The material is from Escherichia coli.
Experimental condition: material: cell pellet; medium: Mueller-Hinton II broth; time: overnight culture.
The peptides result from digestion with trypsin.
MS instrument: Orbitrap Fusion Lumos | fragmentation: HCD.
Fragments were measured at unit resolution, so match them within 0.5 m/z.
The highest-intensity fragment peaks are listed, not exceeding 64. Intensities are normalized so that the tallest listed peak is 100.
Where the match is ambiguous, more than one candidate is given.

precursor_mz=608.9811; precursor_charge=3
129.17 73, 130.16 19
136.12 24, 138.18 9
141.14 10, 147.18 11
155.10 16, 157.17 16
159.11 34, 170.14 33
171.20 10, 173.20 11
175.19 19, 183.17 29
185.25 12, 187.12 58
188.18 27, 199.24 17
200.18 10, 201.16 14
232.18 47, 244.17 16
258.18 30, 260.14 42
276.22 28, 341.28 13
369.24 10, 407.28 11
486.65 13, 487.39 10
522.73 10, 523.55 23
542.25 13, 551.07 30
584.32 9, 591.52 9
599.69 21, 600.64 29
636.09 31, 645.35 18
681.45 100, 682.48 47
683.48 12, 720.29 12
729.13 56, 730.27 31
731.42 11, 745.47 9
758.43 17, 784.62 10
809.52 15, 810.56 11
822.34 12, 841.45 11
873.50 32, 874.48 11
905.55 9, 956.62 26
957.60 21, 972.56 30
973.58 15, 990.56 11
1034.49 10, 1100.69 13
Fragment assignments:
mz,ion
147.18,y1
645.35,y5
758.43,y6
873.50,y7
972.56,y8
1100.69,y9
551.07,y9++
600.64,y10++
636.09,y11++
729.13,y13++
822.34,y15++
183.17,b2
369.24,b4
129.17,y1-H2O
260.14,y2-H2O
155.10,a2
486.65,y8++ or y13+++
874.48,y7 iso1
973.58,y8 iso1
Matches: {"(pyro)-QAGEGEAVKVDLNRPMK": "99%"}
Molecular formula: C77H129N23O26S; Precursor mass error: +0.8 ppm; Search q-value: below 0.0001; Species: Escherichia coli